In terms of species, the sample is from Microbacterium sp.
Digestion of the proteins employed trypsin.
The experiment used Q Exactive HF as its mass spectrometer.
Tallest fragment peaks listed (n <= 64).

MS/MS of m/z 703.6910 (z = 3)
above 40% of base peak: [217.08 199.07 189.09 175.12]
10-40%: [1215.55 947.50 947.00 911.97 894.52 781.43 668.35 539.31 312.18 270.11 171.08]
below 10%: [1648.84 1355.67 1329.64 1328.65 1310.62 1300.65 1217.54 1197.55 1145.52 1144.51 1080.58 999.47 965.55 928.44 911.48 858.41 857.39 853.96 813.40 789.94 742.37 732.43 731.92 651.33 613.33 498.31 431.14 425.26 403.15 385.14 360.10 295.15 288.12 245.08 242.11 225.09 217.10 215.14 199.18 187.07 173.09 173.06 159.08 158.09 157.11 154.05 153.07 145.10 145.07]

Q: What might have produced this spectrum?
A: DTADEDLLRDALLENLHR (99%)

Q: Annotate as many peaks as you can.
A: {"a2": 189.09, "b2-H2O": 199.07, "b2": 217.08, "y1": 175.12, "b3-H2O": 270.11, "y5": 668.35, "y6": 781.43, "y4": 539.31, "y16(2+) 13C": 947.50, "y2": 312.18, "b11": 1215.55, "y16(2+)": 947.00, "y7": 894.52, "int(TA-CO)": 145.10, "y8": 965.55, "int(AD)": 187.07, "b3": 288.12, "y9": 1080.58, "b4": 403.15, "y3": 425.26, "y14(2+)": 853.96, "int(DE)": 245.08, "y15(2+)": 911.48, "b4-H2O": 385.14, "int(TA)": 173.09, "int(DED)": 360.10, "y12(2+)": 731.92, "y2-NH3": 295.15, "b10 13C": 1145.52, "y1-H2O": 157.11, "int(AD-CO)": 159.08, "y1-NH3": 158.09, "b11-H2O": 1197.55, "b10": 1144.51, "int(DLLR)": 498.31, "int(ADED)": 431.14, "b12-H2O": 1310.62, "y5-NH3": 651.33}

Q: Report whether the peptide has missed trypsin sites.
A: Yes; the enzyme missed 1, after R9.

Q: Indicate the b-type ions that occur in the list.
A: b2, b3, b4, b10 and b11.

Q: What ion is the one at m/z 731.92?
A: Ion: y12(2+). m/z: 731.92. Corresponds to the last 12 residues (LLRDALLENLHR), charge 2+.

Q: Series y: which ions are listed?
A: y1, y2, y3, y4, y5, y6, y7, y8, y9, y12, y14, y15 and y16.